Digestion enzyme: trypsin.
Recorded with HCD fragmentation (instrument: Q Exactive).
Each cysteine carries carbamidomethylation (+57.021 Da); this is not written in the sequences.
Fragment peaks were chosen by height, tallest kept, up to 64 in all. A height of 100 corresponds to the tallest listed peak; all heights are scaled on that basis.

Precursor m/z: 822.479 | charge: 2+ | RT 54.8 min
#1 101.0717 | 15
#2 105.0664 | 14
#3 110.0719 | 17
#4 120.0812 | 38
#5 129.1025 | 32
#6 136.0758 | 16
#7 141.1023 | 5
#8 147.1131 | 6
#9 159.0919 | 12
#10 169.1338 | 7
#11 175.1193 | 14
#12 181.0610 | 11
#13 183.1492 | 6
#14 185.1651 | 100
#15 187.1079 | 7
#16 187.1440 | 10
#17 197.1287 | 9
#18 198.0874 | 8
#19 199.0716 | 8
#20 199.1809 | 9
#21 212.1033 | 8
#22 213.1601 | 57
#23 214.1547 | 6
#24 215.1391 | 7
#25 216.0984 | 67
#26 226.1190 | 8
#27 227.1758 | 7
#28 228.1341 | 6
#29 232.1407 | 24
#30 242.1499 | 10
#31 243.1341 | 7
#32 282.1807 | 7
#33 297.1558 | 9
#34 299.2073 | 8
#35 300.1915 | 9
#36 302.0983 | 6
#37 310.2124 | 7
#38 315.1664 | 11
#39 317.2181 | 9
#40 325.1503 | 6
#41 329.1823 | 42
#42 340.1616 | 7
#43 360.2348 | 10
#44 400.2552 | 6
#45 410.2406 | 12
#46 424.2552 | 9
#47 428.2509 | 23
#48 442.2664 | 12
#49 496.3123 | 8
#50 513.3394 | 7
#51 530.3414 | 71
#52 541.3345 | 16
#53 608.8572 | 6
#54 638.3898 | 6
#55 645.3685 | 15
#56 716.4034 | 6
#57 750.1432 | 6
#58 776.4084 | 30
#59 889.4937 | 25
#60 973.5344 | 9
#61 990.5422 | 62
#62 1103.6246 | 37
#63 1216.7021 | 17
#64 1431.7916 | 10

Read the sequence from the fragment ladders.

A precursor at m/z 822.479 with charge 2+ means a neutral mass of 1642.943 Da.

The y series goes from the C-terminus, and its starting value is water plus a proton (19.018):
y1 175.1193: +156.1015 = R
y2 232.1407: +57.0214 = G
y3 360.2348: +128.0941 = K
y5 530.3414: +170.1066 = a gap that fits A + V, or G + L/I (order open)
y6 645.3685: +115.0271 = D
y7 776.4084: +131.0399 = M
y8 889.4937: +113.0853 = L/I
y9 990.5422: +101.0485 = T
y10 1103.6246: +113.0824 = L/I
y11 1216.7021: +113.0775 = L/I
y13 1431.7916: +215.0895 = a gap that fits N + T, or Q + S (order open)
What is left from the last y ion to MH+: 212.16 = a gap that fits L/I + V (order open)

Starting from a proton (1.007), the b series reads from the N-terminus:
b2 213.1601: +212.1528 = a gap that fits L/I + V (order open)
b3 300.1915: +87.0314 = S
b4 428.2509: +128.0594 = Q
b5 541.3345: +113.0836 = L/I

Putting the steps together: {212.1528}SQLLTLMD{170.1066}KGR. This is not a full sequence. Read L as L or I.

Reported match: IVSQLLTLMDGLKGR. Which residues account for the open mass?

Gap 212.1528 -> IV (212.152)
Gap 170.1066 -> GL (170.106)
Total: 1642.944 Da calculated, 1642.943 Da from the precursor.

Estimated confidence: 99%
Assigned peaks: 185.1651: a2+, 530.3414: y5+, 216.0984: internal SQ, 990.5422: y9+, 213.1601: b2+, 329.1823: internal SQL, 1103.6246: y10+, 776.4084: y7+, 889.4937: y8+, 232.1407: y2+, 428.2509: b4+, 1216.7021: y11+, 541.3345: b5+, 101.0717: Q immonium, 645.3685: y6+, 175.1193: y1+, 410.2406: b4-H2O+, 442.2664: internal SQLL, 315.1664: internal VSQ, 242.1499: internal QL, 187.1440: internal LT-CO, 1431.7916: y13+, 360.2348: y3+, 300.1915: b3+, 297.1558: internal VSQ-H2O, 199.1809: internal LL-CO, 197.1287: internal LT-H2O, 198.0874: internal SQ-H2O, 299.2073: internal GLK, 282.1807: b3-H2O+, 187.1079: internal VS, 513.3394: a5+, 227.1758: internal LL, 215.1391: internal LT, 214.1547: internal QL-CO, 608.8572: y11++, 400.2552: a4+, 716.4034: y13++